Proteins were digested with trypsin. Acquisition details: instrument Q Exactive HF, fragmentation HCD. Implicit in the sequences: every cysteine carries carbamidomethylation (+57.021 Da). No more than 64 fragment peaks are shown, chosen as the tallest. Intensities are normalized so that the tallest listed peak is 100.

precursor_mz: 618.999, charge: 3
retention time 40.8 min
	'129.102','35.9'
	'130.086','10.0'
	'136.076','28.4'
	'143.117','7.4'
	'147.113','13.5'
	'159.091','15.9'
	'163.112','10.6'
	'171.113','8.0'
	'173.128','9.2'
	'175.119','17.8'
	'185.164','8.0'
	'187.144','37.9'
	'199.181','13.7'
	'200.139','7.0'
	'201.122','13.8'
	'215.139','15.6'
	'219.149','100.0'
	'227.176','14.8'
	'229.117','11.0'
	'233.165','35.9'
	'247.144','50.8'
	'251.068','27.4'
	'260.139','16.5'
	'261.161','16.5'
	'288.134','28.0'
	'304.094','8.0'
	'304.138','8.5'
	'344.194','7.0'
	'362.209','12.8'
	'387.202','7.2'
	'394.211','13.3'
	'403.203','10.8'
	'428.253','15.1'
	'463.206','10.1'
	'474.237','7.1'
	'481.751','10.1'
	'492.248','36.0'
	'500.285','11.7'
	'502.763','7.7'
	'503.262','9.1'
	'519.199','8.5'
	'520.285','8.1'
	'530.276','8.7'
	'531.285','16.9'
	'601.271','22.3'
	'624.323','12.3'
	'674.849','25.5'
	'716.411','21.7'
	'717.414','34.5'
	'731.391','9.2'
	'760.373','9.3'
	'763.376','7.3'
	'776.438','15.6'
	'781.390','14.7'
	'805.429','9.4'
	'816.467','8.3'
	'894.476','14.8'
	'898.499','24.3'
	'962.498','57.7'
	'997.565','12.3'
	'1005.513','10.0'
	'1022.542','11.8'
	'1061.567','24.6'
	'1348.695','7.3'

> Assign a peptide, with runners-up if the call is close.
FVFITWVGEGVKPM(+15.99)TK
Posterior probability: 0.99

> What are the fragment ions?
y1 147.113
y4 492.248
y7 776.438
y9 962.498
y9 2+ 481.751
y10 1061.567
y10 2+ 531.285
y11 2+ 624.323
y12 1348.695
y12 2+ 674.849
y13 2+ 731.391
b2 247.144
b3 394.211
y1-H2O 129.102
y1-NH3 130.086
y4-CH4SO 428.253
y4-H2O 474.237
y9-CH4SO 898.499
y10-CH4SO 997.565
a2 219.149
FIT-H2O internal 344.194
FIT internal 362.209
TWV internal 387.202
ITWV internal 500.285
imm(W) 159.091

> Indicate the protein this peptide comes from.
Coactosin-like protein (pdam_00023322, A0A3M6T500, Pocillopora damicornis), residues 263 to 278; it is shared, with other genes numbering 1.